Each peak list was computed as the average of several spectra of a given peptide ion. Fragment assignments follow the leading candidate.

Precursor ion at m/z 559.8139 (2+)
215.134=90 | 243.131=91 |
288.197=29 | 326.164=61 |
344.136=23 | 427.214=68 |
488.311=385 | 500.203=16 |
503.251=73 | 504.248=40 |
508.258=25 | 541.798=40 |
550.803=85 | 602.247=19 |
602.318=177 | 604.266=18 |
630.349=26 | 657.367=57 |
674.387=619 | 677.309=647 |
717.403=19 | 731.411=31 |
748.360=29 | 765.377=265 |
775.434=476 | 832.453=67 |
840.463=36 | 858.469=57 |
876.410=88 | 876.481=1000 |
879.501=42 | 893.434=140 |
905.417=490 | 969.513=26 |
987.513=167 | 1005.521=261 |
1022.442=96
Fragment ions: a2 (215.134); b2 (243.131); y2 (288.197); b3-H2O (326.164); b4-H2O (427.214); y4 (488.311); p-H2O++ (550.803); y5-NH3 (657.367); y5 (674.387); y6 (775.434); y7-H2O (858.469); y7 (876.481); y8-H2O (987.513); y8 (1005.521)
Rank 1: LETTWTVLR
Probability: 0.99
Modifications: none
Intensity explained: 59%
Bond coverage: 6 of 8

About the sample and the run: The sample originates from Zea mays. MS/MS fragmentation: CID.